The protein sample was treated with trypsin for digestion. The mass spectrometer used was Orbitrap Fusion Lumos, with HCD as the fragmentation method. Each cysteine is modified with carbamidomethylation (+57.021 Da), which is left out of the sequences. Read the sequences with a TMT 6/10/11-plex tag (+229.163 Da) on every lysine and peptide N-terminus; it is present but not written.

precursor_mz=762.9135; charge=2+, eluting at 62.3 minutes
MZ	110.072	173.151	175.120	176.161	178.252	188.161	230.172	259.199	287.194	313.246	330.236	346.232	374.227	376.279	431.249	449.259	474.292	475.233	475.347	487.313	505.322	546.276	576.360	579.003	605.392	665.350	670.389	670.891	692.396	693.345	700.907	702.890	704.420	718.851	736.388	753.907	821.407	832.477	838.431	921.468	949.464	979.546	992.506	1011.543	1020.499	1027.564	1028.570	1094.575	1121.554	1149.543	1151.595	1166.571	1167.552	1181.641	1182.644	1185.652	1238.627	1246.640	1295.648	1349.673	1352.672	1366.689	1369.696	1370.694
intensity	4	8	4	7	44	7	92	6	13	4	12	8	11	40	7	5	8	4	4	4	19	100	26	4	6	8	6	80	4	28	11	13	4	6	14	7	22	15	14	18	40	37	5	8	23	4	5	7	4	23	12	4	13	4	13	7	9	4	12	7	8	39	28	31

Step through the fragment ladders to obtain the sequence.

At charge 2+, a precursor m/z of 762.9135 gives a neutral mass of 1523.812 Da.

y series from the C-terminal end, starting value H2O + H+ (19.018):
y1 376.279: +357.261 = K(+229.16)
y2 505.322: +129.043 = E
y3 576.360: +71.038 = A
y4 704.420: +128.060 = Q
y(n) 832.477: +128.057 = a gap that could be Q, or A + G
y(n) 979.546: +147.069 = F
y(n) 1094.575: +115.029 = D
y(n) 1151.595: +57.020 = G
y(n) 1238.627: +87.032 = S
Final y -> MH+: 286.19 = G with the terminal +229.16

b ions, from the N-terminus, starting at a proton (1.007):
b1 287.194: +286.187 = G with the terminal +229.16
b2 374.227: +87.033 = S
b3 431.249: +57.022 = G
b4 546.276: +115.027 = D
b5 693.345: +147.069 = F
b(n) 821.407: +128.062 = a gap that could be Q, or A + G
b(n) 949.464: +128.057 = Q
b(n) 1020.499: +71.035 = A
b(n) 1149.543: +129.044 = E
Gap from the last b ion to MH+ - H2O: 357.27 = K(+229.16)

Sequence with mass gaps: GSGDF[128.062 Da]QAEK.

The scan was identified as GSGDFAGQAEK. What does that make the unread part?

128.062: AG, 128.059 by calculation
Its calculated mass is 1523.799 Da, and the precursor gives 1523.812.

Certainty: high
Peak identities: 376.279 is y1, 505.322 is y2, 576.360 is y3, 704.420 is y4, 832.477 is y6, 979.546 is y7, 1094.575 is y8, 1151.595 is y9, 1238.627 is y10, 287.194 is b1, 374.227 is b2, 431.249 is b3, 546.276 is b4, 693.345 is b5, 821.407 is b7, 949.464 is b8, 1020.499 is b9, 1149.543 is b10, 487.313 is y2-H2O, 259.199 is a1, 346.232 is a2, 665.350 is a5, 921.468 is a8, 992.506 is a9, 1121.554 is a10, 753.907 is precursor-H2O^2, 230.172 is cleaved tag